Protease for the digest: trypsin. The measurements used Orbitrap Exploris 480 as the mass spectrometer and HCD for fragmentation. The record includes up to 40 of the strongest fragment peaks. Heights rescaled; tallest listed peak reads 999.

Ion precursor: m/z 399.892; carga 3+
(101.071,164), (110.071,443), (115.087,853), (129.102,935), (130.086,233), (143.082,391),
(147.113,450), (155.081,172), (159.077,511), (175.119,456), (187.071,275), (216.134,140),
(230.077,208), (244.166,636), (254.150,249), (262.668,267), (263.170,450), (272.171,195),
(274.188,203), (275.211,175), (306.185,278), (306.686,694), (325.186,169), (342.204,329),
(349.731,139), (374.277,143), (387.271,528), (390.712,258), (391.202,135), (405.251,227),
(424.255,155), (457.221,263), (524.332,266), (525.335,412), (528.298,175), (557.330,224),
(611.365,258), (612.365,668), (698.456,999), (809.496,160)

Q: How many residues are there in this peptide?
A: 11 amino acid residues.

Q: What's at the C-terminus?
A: Residue: lysine (K).

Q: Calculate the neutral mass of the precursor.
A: It is 1196.654 Da, since (m/z − 1.00728) × 3 gives that value.

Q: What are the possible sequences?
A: AANDQPNLVKK, 0.99

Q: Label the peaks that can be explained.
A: 698.456: y6+; 129.102: y1-H2O+; 115.087: a2+; 147.113: y1+; 143.082: b2+; 130.086: y1-NH3+; 405.251: y7-NH3++; 528.298: y9++; 275.211: y2+; 325.186: internal PNL; 101.071: imm Q; 809.496: y7-NH3+; 424.255: internal PNLV; 374.277: y3+; 349.731: y6++